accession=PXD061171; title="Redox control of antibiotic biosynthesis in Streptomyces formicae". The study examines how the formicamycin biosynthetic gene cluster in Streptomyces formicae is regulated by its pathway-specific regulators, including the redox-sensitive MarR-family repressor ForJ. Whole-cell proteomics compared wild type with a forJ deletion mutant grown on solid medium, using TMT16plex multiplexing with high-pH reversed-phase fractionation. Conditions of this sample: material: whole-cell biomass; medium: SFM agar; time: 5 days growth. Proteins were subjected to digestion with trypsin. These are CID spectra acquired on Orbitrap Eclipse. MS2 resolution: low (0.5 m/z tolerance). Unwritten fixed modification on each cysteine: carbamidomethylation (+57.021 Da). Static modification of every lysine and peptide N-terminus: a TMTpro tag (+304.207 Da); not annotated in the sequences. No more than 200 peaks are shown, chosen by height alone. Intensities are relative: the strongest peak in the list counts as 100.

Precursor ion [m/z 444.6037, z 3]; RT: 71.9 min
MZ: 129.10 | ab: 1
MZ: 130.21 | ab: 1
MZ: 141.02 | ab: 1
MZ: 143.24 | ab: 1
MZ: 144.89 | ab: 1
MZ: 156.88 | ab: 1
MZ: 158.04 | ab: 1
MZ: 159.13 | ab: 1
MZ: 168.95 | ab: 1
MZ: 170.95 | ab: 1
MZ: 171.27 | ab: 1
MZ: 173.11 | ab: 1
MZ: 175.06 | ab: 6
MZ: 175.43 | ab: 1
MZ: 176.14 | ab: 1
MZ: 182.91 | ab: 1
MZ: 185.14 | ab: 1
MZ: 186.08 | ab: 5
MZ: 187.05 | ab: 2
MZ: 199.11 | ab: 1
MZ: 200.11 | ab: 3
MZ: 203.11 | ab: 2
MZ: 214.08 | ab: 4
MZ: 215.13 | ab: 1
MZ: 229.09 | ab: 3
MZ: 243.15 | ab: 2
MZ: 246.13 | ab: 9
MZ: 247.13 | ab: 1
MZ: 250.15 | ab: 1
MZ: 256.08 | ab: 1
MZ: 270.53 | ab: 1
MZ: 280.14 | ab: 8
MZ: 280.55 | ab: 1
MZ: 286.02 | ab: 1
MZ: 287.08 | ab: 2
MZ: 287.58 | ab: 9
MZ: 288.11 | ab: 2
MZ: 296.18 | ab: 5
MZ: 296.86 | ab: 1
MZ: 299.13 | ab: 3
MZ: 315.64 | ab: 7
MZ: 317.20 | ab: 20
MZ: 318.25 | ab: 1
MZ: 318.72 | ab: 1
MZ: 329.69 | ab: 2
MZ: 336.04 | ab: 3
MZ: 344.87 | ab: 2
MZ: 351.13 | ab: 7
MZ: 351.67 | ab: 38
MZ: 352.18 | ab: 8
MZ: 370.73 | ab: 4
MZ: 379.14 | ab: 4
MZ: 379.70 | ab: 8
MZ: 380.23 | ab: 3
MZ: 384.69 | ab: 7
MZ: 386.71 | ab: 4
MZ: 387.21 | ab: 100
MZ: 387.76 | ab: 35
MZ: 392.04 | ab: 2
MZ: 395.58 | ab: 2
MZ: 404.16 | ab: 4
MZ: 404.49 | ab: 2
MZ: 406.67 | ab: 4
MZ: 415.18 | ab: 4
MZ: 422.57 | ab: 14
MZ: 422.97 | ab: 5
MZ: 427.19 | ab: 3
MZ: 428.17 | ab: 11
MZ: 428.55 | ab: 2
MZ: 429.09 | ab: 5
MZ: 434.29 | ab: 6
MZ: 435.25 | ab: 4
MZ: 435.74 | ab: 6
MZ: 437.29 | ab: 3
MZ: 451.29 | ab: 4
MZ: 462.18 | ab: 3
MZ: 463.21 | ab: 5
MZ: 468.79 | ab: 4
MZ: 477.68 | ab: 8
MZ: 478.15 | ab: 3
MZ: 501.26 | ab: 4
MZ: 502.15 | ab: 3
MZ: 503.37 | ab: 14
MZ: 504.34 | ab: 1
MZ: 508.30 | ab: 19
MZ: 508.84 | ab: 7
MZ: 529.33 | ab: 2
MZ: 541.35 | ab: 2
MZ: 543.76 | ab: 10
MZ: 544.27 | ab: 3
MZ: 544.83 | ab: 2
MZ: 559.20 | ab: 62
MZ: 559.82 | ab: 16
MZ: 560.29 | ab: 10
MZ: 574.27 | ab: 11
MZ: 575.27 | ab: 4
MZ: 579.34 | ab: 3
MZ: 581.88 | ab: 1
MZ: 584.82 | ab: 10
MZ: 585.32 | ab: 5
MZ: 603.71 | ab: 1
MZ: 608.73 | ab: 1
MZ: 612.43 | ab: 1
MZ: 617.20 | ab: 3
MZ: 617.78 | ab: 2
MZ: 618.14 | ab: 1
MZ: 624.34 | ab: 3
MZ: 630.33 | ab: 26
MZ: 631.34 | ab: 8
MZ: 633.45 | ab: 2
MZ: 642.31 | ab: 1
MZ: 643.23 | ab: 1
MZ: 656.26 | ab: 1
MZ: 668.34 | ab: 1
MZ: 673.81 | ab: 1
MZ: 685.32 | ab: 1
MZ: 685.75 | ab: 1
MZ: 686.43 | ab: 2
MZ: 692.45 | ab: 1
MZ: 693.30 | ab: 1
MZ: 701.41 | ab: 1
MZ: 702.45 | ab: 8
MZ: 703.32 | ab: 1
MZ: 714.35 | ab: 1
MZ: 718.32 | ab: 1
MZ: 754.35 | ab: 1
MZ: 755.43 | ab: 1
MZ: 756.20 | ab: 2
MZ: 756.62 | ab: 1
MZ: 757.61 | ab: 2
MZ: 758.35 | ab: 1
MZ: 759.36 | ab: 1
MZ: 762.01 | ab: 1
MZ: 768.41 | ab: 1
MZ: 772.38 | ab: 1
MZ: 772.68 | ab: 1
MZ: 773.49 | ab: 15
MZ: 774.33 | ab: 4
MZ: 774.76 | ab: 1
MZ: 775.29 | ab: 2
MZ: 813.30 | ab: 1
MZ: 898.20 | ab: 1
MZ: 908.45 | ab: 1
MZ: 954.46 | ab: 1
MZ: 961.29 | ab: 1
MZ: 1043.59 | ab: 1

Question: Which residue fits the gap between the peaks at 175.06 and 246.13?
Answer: The spacing comes out at 71.07. That corresponds to alanine (A), residue mass 71.04.

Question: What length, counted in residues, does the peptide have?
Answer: Its length is 10 residues.

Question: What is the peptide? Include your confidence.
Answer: VVAQALEAAR
Confidence in the match: 0.99

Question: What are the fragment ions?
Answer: 175.06 -> y1, 246.13 -> y2, 317.20 -> y3, 559.20 -> y5, 280.14 -> y5 2+, 630.33 -> y6, 315.64 -> y6 2+, 379.70 -> y7 2+, 503.37 -> b2, 574.27 -> b3, 702.45 -> b4, 351.67 -> b4 2+, 773.49 -> b5, 387.21 -> b5 2+, 508.30 -> b7 2+, 543.76 -> b8 2+, 579.34 -> b9 2+, 229.09 -> y2-NH3, 428.17 -> y4-H2O, 541.35 -> y5-H2O, 504.34 -> b2 13C, 575.27 -> b3 13C, 631.34 -> y6 13C, 703.32 -> b4 13C, 774.33 -> b5 13C

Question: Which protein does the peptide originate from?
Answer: Threonine synthase (J4032_34440, A0ABY3WX61), residues 145 to 154; it is shared, with other genes numbering 1.

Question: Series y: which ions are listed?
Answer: y1, y2, y3, y5, y6 and y7.

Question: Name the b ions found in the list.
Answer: b2, b3, b4, b5, b7, b8 and b9.